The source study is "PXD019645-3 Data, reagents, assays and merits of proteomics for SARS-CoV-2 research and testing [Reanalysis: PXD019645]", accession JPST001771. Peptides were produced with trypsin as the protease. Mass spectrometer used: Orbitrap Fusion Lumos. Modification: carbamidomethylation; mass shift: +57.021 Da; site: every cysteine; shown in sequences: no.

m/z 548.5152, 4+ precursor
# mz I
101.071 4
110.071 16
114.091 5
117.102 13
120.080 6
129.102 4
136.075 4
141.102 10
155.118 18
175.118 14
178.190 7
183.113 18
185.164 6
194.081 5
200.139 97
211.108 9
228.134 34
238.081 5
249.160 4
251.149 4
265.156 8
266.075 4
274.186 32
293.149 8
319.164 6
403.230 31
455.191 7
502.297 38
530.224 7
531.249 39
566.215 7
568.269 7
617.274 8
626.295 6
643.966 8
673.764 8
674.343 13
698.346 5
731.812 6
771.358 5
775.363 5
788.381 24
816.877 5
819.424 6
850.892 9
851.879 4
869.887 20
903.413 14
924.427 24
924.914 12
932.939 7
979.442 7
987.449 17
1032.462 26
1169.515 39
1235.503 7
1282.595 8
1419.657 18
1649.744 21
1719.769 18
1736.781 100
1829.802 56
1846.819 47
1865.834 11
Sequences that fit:
* NIVQSTEHLHEDNGDVEVR, probability 0.99
Formula: C90H143N29O35
Cleavages seen: 14 of 18
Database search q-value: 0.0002
Neutral mass: 2190.032 Da
Order not fixed by the main ion series: N1-I2, V3-Q4, T6-E7, G14-D15
Matched peaks:
175.118 y1
274.186 y2
403.230 y3
502.297 y4
674.343 y6
788.381 y7
903.413 y8
1032.462 y9
1169.515 y10
1282.595 y11
1419.657 y12
1649.744 y14
1736.781 y15
228.134 b2
771.358 y7-17
1846.819 y16-18
211.108 b2-17
200.139 a2
251.149 int(HL)
455.191 int(STEH)
101.071 imm. Q
110.071 imm. H